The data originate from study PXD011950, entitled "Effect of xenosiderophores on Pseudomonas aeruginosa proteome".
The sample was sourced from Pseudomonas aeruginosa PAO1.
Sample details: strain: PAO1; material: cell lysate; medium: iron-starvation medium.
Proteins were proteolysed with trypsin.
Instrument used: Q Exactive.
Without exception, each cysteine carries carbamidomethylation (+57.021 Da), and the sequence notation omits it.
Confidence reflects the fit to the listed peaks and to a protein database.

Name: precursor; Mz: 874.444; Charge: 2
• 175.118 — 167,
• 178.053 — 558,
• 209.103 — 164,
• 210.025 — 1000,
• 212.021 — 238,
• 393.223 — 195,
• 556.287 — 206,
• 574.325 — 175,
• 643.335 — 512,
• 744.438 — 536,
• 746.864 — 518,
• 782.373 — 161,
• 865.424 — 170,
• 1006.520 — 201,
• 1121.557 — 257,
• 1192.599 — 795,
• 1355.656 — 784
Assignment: LAAHYADFDGIGASIAR 0.99
Mods: none
Matched intensity: 65%
Bond coverage: 9 of 16
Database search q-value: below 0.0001
Neutral mass: 1746.873 Da
Annotation:
ion	m/z
y12	1192.599
y13	1355.656
y8	744.438
y14^2	746.864
y11	1121.557
b5	556.287
y10	1006.520
b4	393.223
y6	574.325
precursor-H2O^2	865.424
y1	175.118
int AH	209.103
y15^2	782.373